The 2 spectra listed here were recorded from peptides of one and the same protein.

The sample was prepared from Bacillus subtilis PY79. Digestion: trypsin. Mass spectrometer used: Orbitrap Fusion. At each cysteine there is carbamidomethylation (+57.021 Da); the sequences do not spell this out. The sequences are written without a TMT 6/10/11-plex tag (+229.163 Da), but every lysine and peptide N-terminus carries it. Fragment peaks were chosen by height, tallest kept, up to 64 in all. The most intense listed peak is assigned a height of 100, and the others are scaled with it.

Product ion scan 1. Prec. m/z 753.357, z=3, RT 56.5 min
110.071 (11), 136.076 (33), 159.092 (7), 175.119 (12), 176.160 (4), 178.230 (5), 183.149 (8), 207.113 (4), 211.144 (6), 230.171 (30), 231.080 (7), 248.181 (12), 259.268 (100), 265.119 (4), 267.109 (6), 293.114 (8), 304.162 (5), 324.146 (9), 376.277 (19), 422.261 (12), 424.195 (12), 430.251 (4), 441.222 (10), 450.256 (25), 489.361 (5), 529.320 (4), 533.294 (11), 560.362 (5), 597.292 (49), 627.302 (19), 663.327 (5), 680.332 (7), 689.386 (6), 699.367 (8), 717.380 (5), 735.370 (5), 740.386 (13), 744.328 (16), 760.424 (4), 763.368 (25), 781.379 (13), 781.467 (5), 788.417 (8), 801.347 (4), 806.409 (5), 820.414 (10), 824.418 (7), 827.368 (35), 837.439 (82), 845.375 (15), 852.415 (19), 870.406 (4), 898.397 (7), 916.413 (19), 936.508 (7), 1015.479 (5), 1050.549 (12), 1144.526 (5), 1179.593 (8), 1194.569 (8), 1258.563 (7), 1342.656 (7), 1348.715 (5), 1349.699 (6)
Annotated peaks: 175.119 -> y1 | 304.162 -> y2 | 441.222 -> y3 | 627.302 -> y4 | 740.386 -> y5 | 837.439 -> y6 | 936.508 -> y7 | 1050.549 -> y8 | 1179.593 -> y9 | 1342.656 -> y10 | 450.256 -> b2 | 597.292 -> b3 | 744.328 -> b4 | 845.375 -> b5 | 916.413 -> b6 | 424.195 -> y3-NH3 | 820.414 -> y6-NH3 | 533.294 -> b3-CH4SO | 680.332 -> b4-CH4SO | 781.379 -> b5-CH4SO | 827.368 -> b5-H2O | 852.415 -> b6-CH4SO | 898.397 -> b6-H2O | 1015.479 -> b7-CH4SO | 1144.526 -> b8-CH4SO | 1258.563 -> b9-CH4SO | 422.261 -> a2 | 183.149 -> int. PL-CO | 211.144 -> int. PL | 265.119 -> int. YE-CO | 267.109 -> int. HE | 293.114 -> int. YE | 324.146 -> int. WH | 663.327 -> int. PLWHE | 110.071 -> imm. H | 136.076 -> imm. Y | 159.092 -> imm. W | 230.171 -> intact tag
ID: GYM(ox)M(ox)TAYENVPLWHER - 99%

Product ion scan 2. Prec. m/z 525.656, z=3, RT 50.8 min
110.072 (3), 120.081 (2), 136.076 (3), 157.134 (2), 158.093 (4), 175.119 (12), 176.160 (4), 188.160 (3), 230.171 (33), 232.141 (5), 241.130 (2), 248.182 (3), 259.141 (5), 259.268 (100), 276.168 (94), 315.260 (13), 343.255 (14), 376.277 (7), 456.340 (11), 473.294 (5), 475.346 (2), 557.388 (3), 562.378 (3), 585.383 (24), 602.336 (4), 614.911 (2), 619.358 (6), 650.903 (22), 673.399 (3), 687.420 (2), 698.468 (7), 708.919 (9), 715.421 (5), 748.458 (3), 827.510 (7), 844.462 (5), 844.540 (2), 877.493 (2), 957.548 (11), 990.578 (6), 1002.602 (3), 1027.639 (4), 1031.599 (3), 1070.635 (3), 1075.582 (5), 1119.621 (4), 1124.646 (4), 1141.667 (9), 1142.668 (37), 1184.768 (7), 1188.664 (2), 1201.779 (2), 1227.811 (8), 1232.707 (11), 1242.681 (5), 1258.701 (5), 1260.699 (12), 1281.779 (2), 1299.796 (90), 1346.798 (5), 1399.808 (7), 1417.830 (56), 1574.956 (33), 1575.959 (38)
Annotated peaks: 175.119 -> y1 | 276.168 -> y2 | 748.458 -> y4 | 877.493 -> y5 | 990.578 -> y6 | 1119.621 -> y7 | 1232.707 -> y8 | 343.255 -> b1 | 456.340 -> b2 | 585.383 -> b3 | 698.468 -> b4 | 827.510 -> b5 | 1184.768 -> b6 | 1299.796 -> b7 | 158.093 -> y1-NH3 | 259.141 -> y2-NH3 | 1281.779 -> b7-H2O | 315.260 -> a1 | 557.388 -> a3 | 1574.956 -> parent | 602.336 -> int. EKD | 715.421 -> int. IEKD | 230.171 -> intact tag | 1575.959 -> parent iso1
ID: ILEIEKDTR - 99%

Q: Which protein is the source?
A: Adenylosuccinate lyase (purB, P12047).

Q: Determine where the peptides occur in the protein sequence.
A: ILEIEKDTR (59-67), GYMMTAYENVPLWHER (286-301).

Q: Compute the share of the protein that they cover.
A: Residues covered: 25; residues in the protein: 431; coverage: 6%.